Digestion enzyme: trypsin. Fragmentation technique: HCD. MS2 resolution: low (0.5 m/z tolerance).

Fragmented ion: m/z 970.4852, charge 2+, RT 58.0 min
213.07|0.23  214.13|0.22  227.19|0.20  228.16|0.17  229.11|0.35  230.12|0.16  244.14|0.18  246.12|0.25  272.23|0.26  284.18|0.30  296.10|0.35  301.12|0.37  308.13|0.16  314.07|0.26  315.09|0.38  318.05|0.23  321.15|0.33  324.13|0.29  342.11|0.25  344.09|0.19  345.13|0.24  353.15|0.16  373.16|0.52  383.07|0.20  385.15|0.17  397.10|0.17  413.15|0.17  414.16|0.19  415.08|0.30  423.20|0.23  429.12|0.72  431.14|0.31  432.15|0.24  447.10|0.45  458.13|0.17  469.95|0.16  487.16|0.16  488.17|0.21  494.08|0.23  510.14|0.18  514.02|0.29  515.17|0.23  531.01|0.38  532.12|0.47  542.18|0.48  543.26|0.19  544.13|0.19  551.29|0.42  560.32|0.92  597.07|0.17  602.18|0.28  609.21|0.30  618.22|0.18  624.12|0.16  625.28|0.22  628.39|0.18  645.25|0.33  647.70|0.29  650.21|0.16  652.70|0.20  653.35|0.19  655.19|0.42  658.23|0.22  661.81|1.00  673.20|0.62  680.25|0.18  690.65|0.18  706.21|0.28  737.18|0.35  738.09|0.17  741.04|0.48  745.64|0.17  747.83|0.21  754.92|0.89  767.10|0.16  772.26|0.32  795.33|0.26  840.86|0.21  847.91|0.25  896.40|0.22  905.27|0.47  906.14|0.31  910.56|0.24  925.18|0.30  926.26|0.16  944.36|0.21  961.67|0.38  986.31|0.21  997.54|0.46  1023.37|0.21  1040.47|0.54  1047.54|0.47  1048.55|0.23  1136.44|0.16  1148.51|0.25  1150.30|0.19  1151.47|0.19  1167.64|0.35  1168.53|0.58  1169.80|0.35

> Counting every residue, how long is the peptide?
Number of residues: 16.

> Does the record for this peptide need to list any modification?
The answer is no.

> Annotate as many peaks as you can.
246.12 (y2); 432.15 (y3); 618.22 (y4); 1040.47 (y8); 1168.53 (y9); 447.10 (b4); 560.32 (b5); 673.20 (b6); 772.26 (b7); 661.81 (b12++); 414.16 (y3-H2O); 314.07 (b3-H2O); 429.12 (b4-H2O); 542.18 (b5-H2O); 655.19 (b6-H2O); 645.25 (a6); 961.67 (precursor-H2O++); 543.26 (b5-H2O isotope)

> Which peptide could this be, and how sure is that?
ESDDLLVKDGLHWWNI
Estimated confidence: very strong, 99%